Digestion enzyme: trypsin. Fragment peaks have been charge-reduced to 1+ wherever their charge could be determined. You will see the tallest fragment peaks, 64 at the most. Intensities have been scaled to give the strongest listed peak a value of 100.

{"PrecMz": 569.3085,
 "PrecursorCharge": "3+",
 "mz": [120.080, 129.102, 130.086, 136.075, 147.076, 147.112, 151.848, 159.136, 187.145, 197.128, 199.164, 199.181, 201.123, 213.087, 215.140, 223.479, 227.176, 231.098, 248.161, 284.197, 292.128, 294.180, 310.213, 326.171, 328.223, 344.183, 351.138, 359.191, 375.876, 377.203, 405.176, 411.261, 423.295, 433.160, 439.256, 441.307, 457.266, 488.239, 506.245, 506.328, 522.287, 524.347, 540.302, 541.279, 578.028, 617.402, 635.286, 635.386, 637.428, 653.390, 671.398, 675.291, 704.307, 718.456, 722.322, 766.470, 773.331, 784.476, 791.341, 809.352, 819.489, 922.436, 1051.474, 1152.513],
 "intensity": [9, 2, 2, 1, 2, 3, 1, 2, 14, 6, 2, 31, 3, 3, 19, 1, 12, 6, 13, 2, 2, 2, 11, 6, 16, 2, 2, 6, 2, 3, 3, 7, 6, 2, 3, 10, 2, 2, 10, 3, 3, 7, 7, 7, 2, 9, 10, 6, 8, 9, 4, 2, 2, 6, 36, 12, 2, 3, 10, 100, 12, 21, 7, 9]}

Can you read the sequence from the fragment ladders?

In neutral form, the 3+ precursor at m/z 569.3085 has a mass of 1704.904 Da.

y ladder, read from the C-terminal end, beginning with water plus a proton (19.018):
y1 147.112: +128.094 = K
y2 248.161: +101.049 = T
y3 377.203: +129.042 = E
y4 506.245: +129.042 = E
y5 635.286: +129.041 = E
y6 722.322: +87.036 = S
y7 809.352: +87.030 = S
y8 922.436: +113.084 = L/I
y9 1051.474: +129.038 = E
Mass difference, last y ion to MH+: 654.44 = residues left unassigned

From the N-terminus, the b series, with one proton (1.007) as its origin:
b2 227.176: +226.169 = a mass that would fit L/I + L/I
b3 328.223: +101.047 = T
b4 441.307: +113.084 = L/I
b? 784.476: +343.169 = residues left unassigned

b 441.307 plus y 1051.474 differs from the neutral mass plus two protons by 214.14 = a gap consistent with L/I + T

The steps fix [gap 226.169]TL[gap 214.14]ELSSEEETK, where a mass stands for residues that they leave open. L stands for leucine or isoleucine, which have the same mass.

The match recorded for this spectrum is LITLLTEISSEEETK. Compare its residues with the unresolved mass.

Gap 226.169 -> LI (226.168)
Gap 214.14 -> LT (214.132)
The whole peptide comes to 1704.903 Da, against 1704.904 measured.

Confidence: confident, 99%
What each peak is: 147.112 is y1, 248.161 is y2, 377.203 is y3, 506.245 is y4, 635.286 is y5, 722.322 is y6, 809.352 is y7, 405.176 is y7^2+, 922.436 is y8, 1051.474 is y9, 227.176 is b2, 328.223 is b3, 441.307 is b4, 784.476 is b7, 129.102 is y1-H2O, 130.086 is y1-NH3, 359.191 is y3-H2O, 488.239 is y4-H2O, 704.307 is y6-H2O, 791.341 is y7-H2O, 310.213 is b3-H2O, 423.295 is b4-H2O, 637.428 is b6-H2O, 766.470 is b7-H2O, 199.181 is a2, 187.145 is int. IT-CO, 197.128 is int. IT-H2O, 201.123 is int. IS, 213.087 is int. TE-H2O, 215.140 is int. IT, 231.098 is int. TE, 326.171 is int. LTE-H2O, 344.183 is int. LTE, 457.266 is int. LLTE